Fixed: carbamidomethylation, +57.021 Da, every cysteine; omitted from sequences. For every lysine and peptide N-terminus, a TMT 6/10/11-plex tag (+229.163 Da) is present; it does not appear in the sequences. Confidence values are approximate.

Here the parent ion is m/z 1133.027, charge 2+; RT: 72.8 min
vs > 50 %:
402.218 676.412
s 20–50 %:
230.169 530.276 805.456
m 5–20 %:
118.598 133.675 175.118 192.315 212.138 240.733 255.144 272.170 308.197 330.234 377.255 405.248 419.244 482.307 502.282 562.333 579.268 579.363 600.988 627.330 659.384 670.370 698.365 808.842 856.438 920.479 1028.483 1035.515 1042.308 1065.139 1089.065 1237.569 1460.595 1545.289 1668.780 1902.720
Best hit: GDQPAASGDSDDDEPPPLPR
Certainty: 99%
Competing matches: none
Molecular formula: C91[13C]4H146N25[15N]O38
Backbone bonds with an ion: 14 of 19
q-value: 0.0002
Protein: Membrane-associated progesterone receptor component 1 (PGRMC1, O00264)
Taxon: Homo sapiens
Observed mass: 2264.039 Da
Identified fragments:
676.412,y6
402.218,b2
530.276,b3
230.169,cleaved tag
805.456,y7
255.144,y2-17
562.333,y5-17
698.365,b5
502.282,a3
405.248,int PPPL
272.170,y2
1237.569,y11
920.479,y8
175.118,y1
670.370,a5
1460.595,b13
1028.483,b9
627.330,b4
856.438,b7
308.197,int PPL
579.363,y5
1035.515,y9
482.307,y4
659.384,y6-17

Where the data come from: The sample was obtained from Homo sapiens. enzyme=trypsin. Data were collected on Q Exactive.